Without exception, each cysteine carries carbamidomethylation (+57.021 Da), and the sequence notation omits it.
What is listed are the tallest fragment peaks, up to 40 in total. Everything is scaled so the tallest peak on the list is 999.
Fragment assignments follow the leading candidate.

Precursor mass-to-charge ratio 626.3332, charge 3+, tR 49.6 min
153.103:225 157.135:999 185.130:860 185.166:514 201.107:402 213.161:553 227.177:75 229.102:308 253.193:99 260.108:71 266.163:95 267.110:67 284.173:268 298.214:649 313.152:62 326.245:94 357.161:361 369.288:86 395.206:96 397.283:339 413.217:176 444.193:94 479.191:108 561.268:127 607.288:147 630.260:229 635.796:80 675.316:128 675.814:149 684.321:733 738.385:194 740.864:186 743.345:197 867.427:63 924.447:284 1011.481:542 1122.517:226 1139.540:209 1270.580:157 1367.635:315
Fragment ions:
m/z 157.14: a2
m/z 185.13: b2
m/z 185.17: IV-CO internal
m/z 201.11: PM-CO internal
m/z 213.16: IV internal
m/z 227.18: LI internal
m/z 229.10: PM internal
m/z 260.11: MQ internal
m/z 266.16: y2-H2O
m/z 267.11: EH internal
m/z 284.17: y2
m/z 298.21: b3
m/z 313.15: y5++
m/z 326.25: LIV internal
m/z 357.16: PMQ internal
m/z 369.29: a4
m/z 395.21: y3-H2O
m/z 397.28: b4
m/z 413.22: y3
m/z 444.19: PMQS internal
m/z 479.19: PDEH internal
m/z 561.27: y10-H2O++
m/z 607.29: y5-H2O
m/z 630.26: PMQSGE internal
m/z 635.80: y11++
m/z 675.32: y12-H2O++
m/z 675.81: y12-NH3++
m/z 684.32: y12++
m/z 738.39: y6
m/z 740.86: y13++
m/z 867.43: y7
m/z 924.45: y8
m/z 1011.48: y9
m/z 1122.52: y10-NH3
m/z 1139.54: y10
m/z 1270.58: y11
m/z 1367.64: y12
Interpretation: ALIVIPMQSGEIPDEHK [99%]
Theoretical neutral mass: 1875.9764 Da; Intensity explained: 95%; Backbone bonds with an ion: 13 of 16; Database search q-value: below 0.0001; Taxon: Trichoplusia ni; Residues whose order the peaks leave open: A1-L2, P13-D14, H16-K17

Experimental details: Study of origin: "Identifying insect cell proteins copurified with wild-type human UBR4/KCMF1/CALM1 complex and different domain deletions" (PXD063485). Source species: Trichoplusia ni. Experimental condition: strain: High Five cells; material: purified recombinant human UBR4/KCMF1/CALM1 complex with copurified insect proteins; extract: HisTrap affinity and size-exclusion purification. The sample was digested using trypsin. The peptide ions were fragmented by HCD; the mass spectrometer was Orbitrap Exploris 480.